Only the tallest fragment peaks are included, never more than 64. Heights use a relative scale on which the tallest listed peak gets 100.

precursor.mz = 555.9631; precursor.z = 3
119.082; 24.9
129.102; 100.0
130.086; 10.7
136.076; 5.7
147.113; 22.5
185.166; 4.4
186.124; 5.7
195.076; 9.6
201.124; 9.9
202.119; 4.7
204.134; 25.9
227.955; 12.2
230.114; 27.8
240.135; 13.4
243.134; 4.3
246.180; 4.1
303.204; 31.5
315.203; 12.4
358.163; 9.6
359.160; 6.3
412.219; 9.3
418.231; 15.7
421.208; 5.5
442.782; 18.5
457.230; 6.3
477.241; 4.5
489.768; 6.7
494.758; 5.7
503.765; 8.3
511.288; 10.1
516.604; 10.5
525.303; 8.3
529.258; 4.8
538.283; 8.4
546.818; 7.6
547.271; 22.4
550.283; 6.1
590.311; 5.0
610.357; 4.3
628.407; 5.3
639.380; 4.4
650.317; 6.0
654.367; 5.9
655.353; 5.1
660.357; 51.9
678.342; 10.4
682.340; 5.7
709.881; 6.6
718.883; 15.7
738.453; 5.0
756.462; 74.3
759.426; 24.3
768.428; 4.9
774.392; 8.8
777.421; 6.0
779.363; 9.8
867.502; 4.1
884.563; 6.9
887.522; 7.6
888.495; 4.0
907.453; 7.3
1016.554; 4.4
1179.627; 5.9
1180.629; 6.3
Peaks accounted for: {"147.11": "y1 +K", "204.13": "y2 +G", "303.20": "y3 +V", "418.23": "y4 +D", "547.27": "y5 +E", "660.36": "y6 +L", "759.43": "y7 +V", "887.52": "y8 +K", "1179.63": "y10 +YE", "590.31": "y10++", "654.37": "y11++ +K", "718.88": "y12++ +E", "230.11": "b2 +TQ", "359.16": "b3 +E", "650.32": "b5 +KY", "779.36": "b6 +E", "907.45": "b7 +K", "503.77": "b8++ +V", "682.34": "b11++ +LED", "129.10": "y1-H2O", "130.09": "y1-NH3", "186.12": "y2-H2O", "529.26": "y5-H2O", "709.88": "y12-H2O++", "494.76": "b8-H2O++", "202.12": "a2", "550.28": "p-NH3+++", "243.13": "internal-LE", "358.16": "internal-LED", "421.21": "internal-EKY", "457.23": "internal-VLED", "136.08": "imm. Y", "1180.63": "y10 isotope"}
First choice: TQEKYEKVLEDVGK (prob. 99%)
Molecular formula: C73H120N18O26 | Calculated mass: 1664.8621 Da | Precursor mass error: +3.2 ppm | Intensity explained: 60% | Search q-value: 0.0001 | Protein match: Protein kinase C and casein kinase substrate in neurons protein 1 (Pacsin1, Q61644) | Residues: 202-215 | Measured neutral mass: 1664.867 Da

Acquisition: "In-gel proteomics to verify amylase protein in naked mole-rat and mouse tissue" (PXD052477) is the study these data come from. Species listed for the study: Mus musculus and Heterocephalus glaber. The study asks how naked mole-rat hearts handle glycogen under anoxia and whether amylase protein is present in naked mole-rat and mouse organs. Heart, liver and brain homogenates from both species were separated by SDS-PAGE, and bands in the expected amylase size ranges were excised and analysed by proteomics to verify amylase. The sample: extract: in-gel tryptic digest. Digest: trypsin. Mass spectrometer: Orbitrap Exploris 480. Fragmentation method: HCD.